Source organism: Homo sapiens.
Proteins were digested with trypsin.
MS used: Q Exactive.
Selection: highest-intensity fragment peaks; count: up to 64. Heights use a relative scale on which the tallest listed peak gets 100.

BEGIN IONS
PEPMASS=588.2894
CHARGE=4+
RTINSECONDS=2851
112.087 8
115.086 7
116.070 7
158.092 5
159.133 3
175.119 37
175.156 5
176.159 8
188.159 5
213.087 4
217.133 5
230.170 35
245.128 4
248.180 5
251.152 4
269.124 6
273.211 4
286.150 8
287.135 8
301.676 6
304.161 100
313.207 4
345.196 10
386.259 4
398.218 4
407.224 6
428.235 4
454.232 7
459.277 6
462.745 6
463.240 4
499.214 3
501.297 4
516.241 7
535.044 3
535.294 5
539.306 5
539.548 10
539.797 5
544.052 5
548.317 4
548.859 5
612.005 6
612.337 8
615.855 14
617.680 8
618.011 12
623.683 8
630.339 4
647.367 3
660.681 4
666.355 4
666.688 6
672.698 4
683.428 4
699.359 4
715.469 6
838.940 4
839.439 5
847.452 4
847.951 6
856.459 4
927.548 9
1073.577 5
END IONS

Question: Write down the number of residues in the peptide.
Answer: It contains 14 residues.

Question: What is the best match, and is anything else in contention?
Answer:
- [+229.1629]-DRES[+79.9663]RS[+79.9663]PFLK[+229.1629]PDER: 99%

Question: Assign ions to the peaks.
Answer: 112.087 [immonium R-NH3], 158.092 [y_1-NH3], 175.119 [y_1], 213.087 [int PD], 217.133 [int PF-CO], 230.170 [tag ion], 245.128 [int PF], 251.152 [b_2²⁺], 286.150 [y_2-H2O], 287.135 [y_2-NH3], 304.161 [y_2], 345.196 [b_1], 428.235 [b_5-H3PO4²⁺], 499.214 [y_4-NH3], 501.297 [b_2], 516.241 [y_4], 615.855 [y_8²⁺], 630.339 [b_3], 683.428 [int LK[+229.1629]PD], 699.359 [y_9²⁺], 715.469 [int PFLK[+229.1629]], 927.548 [int PFLK[+229.1629]PD]

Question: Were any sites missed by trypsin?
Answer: 2, located after R2 and R5.

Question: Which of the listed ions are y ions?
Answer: y1, y2, y4, y8 and y9.

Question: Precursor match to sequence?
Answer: The mass error is 0.0 ppm, as the calculated m/z is 588.2894.